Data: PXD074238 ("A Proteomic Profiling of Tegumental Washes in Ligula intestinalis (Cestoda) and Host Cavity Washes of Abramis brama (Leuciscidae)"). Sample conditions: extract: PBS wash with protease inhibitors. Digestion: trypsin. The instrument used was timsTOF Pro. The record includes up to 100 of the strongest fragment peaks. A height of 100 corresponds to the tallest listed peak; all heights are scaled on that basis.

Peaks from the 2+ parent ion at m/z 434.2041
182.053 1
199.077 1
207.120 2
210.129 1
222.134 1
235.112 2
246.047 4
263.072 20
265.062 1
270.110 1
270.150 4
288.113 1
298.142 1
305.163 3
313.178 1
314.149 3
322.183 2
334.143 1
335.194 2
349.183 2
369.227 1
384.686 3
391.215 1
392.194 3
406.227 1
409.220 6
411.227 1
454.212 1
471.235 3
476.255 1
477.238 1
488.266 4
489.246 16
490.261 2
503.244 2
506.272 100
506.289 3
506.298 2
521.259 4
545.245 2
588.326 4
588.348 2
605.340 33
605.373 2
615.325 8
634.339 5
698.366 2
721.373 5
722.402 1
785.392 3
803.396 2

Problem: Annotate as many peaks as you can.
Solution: {"y(3)": 409.220, "y(4)": 506.272, "y(5)": 605.340, "b(2)": 263.072, "y(2)-NH3": 305.163, "y(3)-NH3": 392.194, "y(4)-H2O": 488.266, "y(4)-NH3": 489.246, "b(3)-CH4SO": 298.142, "a(3)": 334.143}

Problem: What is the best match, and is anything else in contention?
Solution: DM[Oxidation]VPSFR [very high, 98%]

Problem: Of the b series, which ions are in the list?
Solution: b2.

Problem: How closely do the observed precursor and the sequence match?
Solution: The expected m/z is 434.2051, making the error -2.3 ppm.

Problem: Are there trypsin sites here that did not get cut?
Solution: The peptide contains none.

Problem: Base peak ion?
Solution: What appears at m/z 506.272 is y(4), namely the last 4 residues (PSFR), charge 1+.